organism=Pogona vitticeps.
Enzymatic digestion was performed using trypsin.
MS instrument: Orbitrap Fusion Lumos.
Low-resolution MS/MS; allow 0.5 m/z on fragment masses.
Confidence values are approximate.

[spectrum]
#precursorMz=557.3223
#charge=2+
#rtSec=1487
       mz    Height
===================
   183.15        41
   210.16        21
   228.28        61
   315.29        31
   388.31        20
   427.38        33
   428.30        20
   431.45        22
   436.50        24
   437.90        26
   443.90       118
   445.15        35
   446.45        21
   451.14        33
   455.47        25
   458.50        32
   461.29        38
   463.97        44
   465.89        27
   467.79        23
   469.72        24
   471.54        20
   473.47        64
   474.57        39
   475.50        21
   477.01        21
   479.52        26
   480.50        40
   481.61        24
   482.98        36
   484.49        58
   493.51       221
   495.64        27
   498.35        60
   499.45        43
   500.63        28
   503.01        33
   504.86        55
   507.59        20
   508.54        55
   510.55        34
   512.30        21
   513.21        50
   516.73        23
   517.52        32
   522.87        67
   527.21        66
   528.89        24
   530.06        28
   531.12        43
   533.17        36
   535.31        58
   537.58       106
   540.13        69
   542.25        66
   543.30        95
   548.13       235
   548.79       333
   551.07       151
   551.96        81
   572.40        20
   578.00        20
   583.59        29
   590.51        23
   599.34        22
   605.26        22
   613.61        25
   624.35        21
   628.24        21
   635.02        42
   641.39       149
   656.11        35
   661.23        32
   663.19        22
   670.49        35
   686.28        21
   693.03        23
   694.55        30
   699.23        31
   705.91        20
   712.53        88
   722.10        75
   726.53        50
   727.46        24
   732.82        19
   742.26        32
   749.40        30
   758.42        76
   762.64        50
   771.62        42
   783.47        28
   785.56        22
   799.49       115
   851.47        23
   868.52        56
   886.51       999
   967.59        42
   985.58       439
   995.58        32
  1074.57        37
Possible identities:
#1 KVSSAPRGPSK (confidence 99%)
Mods: none
Formula: C47H84N16O15
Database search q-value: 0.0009
From protein: Cysteine-rich protein 2 (LOC110089733, A0A6J0V8W7)
Observed mass: 1112.630 Da
Residues the ladder does not order: P6-R7, P9-K11
Fragment matches: 388.31 -> y4, 641.39 -> y6, 712.53 -> y7, 799.49 -> y8, 886.51 -> y9, 443.90 -> y9²⁺, 985.58 -> y10, 493.51 -> y10²⁺, 228.28 -> b2, 315.29 -> b3, 726.53 -> b7, 783.47 -> b8, 624.35 -> y6-NH3, 868.52 -> y9-H2O, 210.16 -> b2-H2O, 548.79 -> precursor-H2O²⁺, 727.46 -> b7 iso1